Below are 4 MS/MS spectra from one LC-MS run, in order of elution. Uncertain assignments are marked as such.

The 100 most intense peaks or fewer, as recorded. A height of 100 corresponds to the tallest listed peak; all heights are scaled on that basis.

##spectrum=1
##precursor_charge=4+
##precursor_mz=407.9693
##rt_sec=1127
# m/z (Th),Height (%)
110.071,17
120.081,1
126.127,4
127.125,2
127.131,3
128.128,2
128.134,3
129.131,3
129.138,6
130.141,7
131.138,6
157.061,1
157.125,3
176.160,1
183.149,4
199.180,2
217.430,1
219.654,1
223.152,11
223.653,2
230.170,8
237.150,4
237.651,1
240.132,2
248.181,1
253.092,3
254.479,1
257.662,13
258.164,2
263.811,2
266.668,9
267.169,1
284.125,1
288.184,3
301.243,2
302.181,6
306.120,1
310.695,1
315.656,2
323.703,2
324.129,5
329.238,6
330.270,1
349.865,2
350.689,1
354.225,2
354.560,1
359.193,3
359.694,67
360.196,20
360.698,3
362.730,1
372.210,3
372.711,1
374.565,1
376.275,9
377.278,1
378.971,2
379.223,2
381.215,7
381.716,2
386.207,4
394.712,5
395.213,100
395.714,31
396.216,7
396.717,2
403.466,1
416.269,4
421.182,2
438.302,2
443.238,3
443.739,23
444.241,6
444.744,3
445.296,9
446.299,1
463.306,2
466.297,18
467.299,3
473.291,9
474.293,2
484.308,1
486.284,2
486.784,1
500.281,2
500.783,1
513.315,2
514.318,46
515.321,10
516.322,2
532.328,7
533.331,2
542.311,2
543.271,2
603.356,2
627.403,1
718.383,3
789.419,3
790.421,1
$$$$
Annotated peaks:
m/z 110.071: immonium H
m/z 126.127: reporter ion
m/z 127.125: reporter ion
m/z 127.131: reporter ion
m/z 128.128: reporter ion
m/z 128.134: reporter ion
m/z 129.131: reporter ion
m/z 129.138: reporter ion
m/z 130.141: reporter ion
m/z 131.138: reporter ion
m/z 223.152: y2-H3PO4²⁺
m/z 223.653: y2-H3PO4²⁺ iso1
m/z 230.170: cleaved tag
m/z 240.132: b4³⁺
m/z 253.092: int. HD
m/z 263.811: b5³⁺
m/z 266.668: y3-H3PO4²⁺
m/z 267.169: y3-H3PO4²⁺ iso1
m/z 284.125: int. DAP
m/z 301.243: a1
m/z 302.181: b3²⁺
m/z 315.656: y3²⁺
m/z 324.129: int. HDA
m/z 329.238: b1
m/z 350.689: b4-H2O²⁺
m/z 359.694: b4²⁺
m/z 360.196: b4²⁺ iso1
m/z 360.698: b4²⁺ iso2
m/z 376.275: y1
m/z 377.278: y1 iso1
m/z 386.207: b5-H2O²⁺
m/z 395.213: b5²⁺
m/z 395.714: b5²⁺ iso1
m/z 396.216: b5²⁺ iso2
m/z 396.717: b5²⁺ iso3
m/z 403.466: precursor-H2O⁴⁺
m/z 421.182: int. HDAP
m/z 438.302: a2
m/z 443.739: b6²⁺
m/z 444.241: b6²⁺ iso1
m/z 444.744: b6²⁺ iso2
m/z 445.296: y2-H3PO4
m/z 446.299: y2-H3PO4 iso1
m/z 466.297: b2
m/z 467.299: b2 iso1
m/z 500.281: b7²⁺
m/z 500.783: b7²⁺ iso1
m/z 532.328: y3-H3PO4
m/z 533.331: y3-H3PO4 iso1
m/z 543.271: y2
m/z 603.356: b3
m/z 718.383: b4
m/z 789.419: b5
m/z 790.421: b5 iso1
Suggested sequence: (tmt)-VHHDAPLSS(ph)K(tmt)
Confidence: probable, 90%
Other possibilities: (tmt)-VHHDAPLS(ph)SK(tmt) - outside chance, 10%
These differ only in where the modification sits.
Bond coverage: 9 of 9 | Species: Danio rerio

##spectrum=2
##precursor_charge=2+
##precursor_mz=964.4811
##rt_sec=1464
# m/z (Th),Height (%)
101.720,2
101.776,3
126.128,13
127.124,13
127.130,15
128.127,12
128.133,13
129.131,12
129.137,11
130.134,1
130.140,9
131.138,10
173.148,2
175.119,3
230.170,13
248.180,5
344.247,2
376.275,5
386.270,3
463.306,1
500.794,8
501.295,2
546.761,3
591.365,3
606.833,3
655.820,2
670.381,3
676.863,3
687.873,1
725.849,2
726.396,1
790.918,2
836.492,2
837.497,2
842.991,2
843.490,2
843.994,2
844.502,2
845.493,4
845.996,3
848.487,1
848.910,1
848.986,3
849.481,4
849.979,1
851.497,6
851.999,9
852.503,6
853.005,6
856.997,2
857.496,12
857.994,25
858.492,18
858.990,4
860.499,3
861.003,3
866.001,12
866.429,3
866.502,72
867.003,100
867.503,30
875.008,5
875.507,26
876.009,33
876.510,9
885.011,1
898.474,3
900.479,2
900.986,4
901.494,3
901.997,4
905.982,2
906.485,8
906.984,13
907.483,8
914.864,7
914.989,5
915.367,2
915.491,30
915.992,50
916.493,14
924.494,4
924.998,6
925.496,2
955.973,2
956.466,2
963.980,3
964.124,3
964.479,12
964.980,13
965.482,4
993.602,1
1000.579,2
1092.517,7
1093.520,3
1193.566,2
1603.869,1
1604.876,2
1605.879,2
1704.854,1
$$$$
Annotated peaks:
m/z 126.128: reporter ion
m/z 127.124: reporter ion
m/z 127.130: reporter ion
m/z 128.127: reporter ion
m/z 128.133: reporter ion
m/z 129.131: reporter ion
m/z 129.137: reporter ion
m/z 130.134: reporter ion
m/z 130.140: reporter ion
m/z 131.138: reporter ion
m/z 230.170: cleaved tag
m/z 376.275: y1
m/z 386.270: b1
m/z 463.306: y2
m/z 670.381: b4-H3PO4
m/z 837.497: y5
m/z 915.491: precursor-H3PO4²⁺
m/z 915.992: precursor-H3PO4²⁺ iso1
m/z 916.493: precursor-H3PO4²⁺ iso2
m/z 955.973: precursor-NH3²⁺
m/z 956.466: precursor-NH3²⁺ iso1
m/z 964.479: precursor²⁺
m/z 964.980: precursor²⁺ iso1
m/z 965.482: precursor²⁺ iso2
m/z 993.602: y6
Suggested sequence: (tmt)-RQS(ph)SS(ph)RFNLSK(tmt)
Confidence: uncertain, 55%
Other possibilities: (tmt)-RQSS(ph)S(ph)RFNLSK(tmt) - outside chance, 35%
These differ only in where the modification sits.
Species: Danio rerio

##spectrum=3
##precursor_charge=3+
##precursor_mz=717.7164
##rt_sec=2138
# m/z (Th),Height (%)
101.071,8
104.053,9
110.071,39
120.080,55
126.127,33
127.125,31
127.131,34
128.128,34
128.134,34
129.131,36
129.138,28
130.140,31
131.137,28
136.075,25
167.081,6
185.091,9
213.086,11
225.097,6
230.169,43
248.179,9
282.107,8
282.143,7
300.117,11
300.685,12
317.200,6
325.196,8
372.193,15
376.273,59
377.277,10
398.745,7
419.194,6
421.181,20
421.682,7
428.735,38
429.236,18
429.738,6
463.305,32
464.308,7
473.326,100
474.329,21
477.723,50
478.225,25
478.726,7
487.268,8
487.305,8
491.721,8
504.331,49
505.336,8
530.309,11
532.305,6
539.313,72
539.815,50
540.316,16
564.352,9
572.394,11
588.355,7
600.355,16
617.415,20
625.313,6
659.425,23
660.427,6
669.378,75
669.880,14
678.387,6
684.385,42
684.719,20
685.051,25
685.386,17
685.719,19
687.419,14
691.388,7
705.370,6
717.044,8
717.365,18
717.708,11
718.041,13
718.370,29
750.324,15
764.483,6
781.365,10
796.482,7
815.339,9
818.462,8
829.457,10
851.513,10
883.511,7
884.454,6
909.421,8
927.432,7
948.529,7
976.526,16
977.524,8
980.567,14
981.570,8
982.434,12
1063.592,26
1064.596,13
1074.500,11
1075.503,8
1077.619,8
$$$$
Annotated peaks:
m/z 101.071: immonium Q
m/z 110.071: immonium H
m/z 120.080: immonium F
m/z 126.127: reporter ion
m/z 127.125: reporter ion
m/z 127.131: reporter ion
m/z 128.128: reporter ion
m/z 128.134: reporter ion
m/z 129.131: reporter ion
m/z 129.138: reporter ion
m/z 130.140: reporter ion
m/z 131.137: reporter ion
m/z 230.169: cleaved tag
m/z 282.143: int. PPS
m/z 376.273: y1
m/z 377.277: y1 iso1
m/z 398.745: y5²⁺
m/z 473.326: y2
m/z 474.329: y2 iso1
m/z 487.268: b3-H3PO4
m/z 530.309: y8-H2O²⁺
m/z 539.313: y8²⁺
m/z 539.815: y8²⁺ iso1
m/z 540.316: y8²⁺ iso2
m/z 572.394: y3
m/z 600.355: b4-H3PO4
m/z 659.425: y4
m/z 660.427: y4 iso1
m/z 717.708: precursor³⁺
m/z 718.041: precursor³⁺ iso1
m/z 718.370: precursor³⁺ iso2
m/z 781.365: b5-H2O
m/z 796.482: y5
m/z 829.457: b6-H3PO4
m/z 883.511: y6
m/z 909.421: b6-H2O
m/z 927.432: b6
m/z 976.526: b7-H3PO4
m/z 977.524: b7-H3PO4 iso1
m/z 980.567: y7
m/z 981.570: y7 iso1
m/z 1074.500: b7
m/z 1075.503: b7 iso1
m/z 1077.619: y8
Suggested sequence: (tmt)-TSS(ph)LTQFPPSHSVPK(tmt)
Confidence: uncertain, 45%
Other possibilities: (tmt)-TS(ph)SLTQFPPSHSVPK(tmt) - uncertain, 45%; (tmt)-T(ph)SSLTQFPPSHSVPK(tmt) - outside chance, 5%
These differ only in where the modification sits.
Species: Danio rerio

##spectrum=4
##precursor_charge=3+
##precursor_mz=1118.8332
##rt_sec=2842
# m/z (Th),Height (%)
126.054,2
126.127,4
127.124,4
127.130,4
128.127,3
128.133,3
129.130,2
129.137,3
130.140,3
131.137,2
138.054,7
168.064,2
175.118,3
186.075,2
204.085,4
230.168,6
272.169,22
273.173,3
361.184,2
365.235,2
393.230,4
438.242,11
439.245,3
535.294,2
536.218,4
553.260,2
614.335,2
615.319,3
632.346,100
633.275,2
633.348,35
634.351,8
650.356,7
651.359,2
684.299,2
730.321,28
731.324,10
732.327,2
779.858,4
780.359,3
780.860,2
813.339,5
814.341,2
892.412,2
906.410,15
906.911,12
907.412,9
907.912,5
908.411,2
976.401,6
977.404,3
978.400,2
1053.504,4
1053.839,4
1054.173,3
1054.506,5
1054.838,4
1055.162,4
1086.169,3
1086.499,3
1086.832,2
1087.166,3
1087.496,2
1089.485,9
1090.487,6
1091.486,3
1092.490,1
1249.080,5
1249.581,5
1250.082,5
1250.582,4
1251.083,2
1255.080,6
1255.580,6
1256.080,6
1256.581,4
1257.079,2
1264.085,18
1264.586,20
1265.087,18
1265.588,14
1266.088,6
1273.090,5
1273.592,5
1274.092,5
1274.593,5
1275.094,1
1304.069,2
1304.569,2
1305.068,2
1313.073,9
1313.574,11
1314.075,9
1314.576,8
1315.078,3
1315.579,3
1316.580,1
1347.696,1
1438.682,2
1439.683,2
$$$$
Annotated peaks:
m/z 126.127: reporter ion
m/z 127.124: reporter ion
m/z 127.130: reporter ion
m/z 128.127: reporter ion
m/z 128.133: reporter ion
m/z 129.130: reporter ion
m/z 129.137: reporter ion
m/z 130.140: reporter ion
m/z 131.137: reporter ion
m/z 175.118: y1
m/z 230.168: cleaved tag
m/z 272.169: y2
m/z 273.173: y2 iso1
m/z 365.235: a1
m/z 393.230: b1
m/z 438.242: y4-H3PO4
m/z 439.245: y4-H3PO4 iso1
m/z 535.294: y5-H3PO4
m/z 536.218: y4
m/z 553.260: b2
m/z 632.346: y6-H3PO4
m/z 633.275: y5
m/z 633.348: y6-H3PO4 iso1
m/z 634.351: y6-H3PO4 iso2
m/z 684.299: b3
m/z 730.321: y6
m/z 731.324: y6 iso1
m/z 732.327: y6 iso2
m/z 779.858: b10²⁺
m/z 780.359: b10²⁺ iso1
m/z 780.860: b10²⁺ iso2
m/z 813.339: b4
m/z 814.341: b4 iso1
m/z 906.410: b13-H3PO4²⁺
m/z 906.911: b13-H3PO4²⁺ iso1
m/z 907.412: b13-H3PO4²⁺ iso2
m/z 907.912: b13-H3PO4²⁺ iso3
m/z 976.401: b5
m/z 977.404: b5 iso1
m/z 978.400: b5 iso2
m/z 1086.169: precursor-H3PO4³⁺
m/z 1086.499: precursor-H3PO4³⁺ iso1
m/z 1086.832: precursor-H3PO4³⁺ iso2
m/z 1087.166: precursor-H3PO4³⁺ iso3
m/z 1089.485: b6
m/z 1090.487: b6 iso1
m/z 1091.486: b6 iso2
m/z 1092.490: b6 iso3
m/z 1264.085: b20-H3PO4²⁺
m/z 1264.586: b20-H3PO4²⁺ iso1
m/z 1265.087: b20-H3PO4²⁺ iso2
m/z 1265.588: b20-H3PO4²⁺ iso3
m/z 1304.069: b20-H2O²⁺
m/z 1304.569: b20-H2O²⁺ iso1
m/z 1305.068: b20-H2O²⁺ iso2
m/z 1313.073: b20²⁺
m/z 1313.574: b20²⁺ iso1
m/z 1314.075: b20²⁺ iso2
m/z 1314.576: b20²⁺ iso3
m/z 1347.696: y13-H3PO4
Suggested sequence: (tmt)-YC(cam)MEYIPESRPSS(ph)PTAFALDPPPS(ph)PR
Confidence: probable, 90%
Other possibilities: (tmt)-YC(cam)MEYIPESRPS(ph)SPTAFALDPPPS(ph)PR - outside chance, 5%
These differ only in where the modification sits.
Bond coverage: 12 of 25 | Species: Danio rerio

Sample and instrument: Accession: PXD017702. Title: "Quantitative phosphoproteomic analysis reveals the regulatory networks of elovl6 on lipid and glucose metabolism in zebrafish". The sample material stems from Danio rerio. Sample details: material: liver; extract: IMAC phosphopeptide enrichment; tmt mix: wild type and elovl6 knockout livers. Proteolytic enzyme: trypsin. The measurements used Q Exactive Plus as the mass spectrometer and HCD for fragmentation.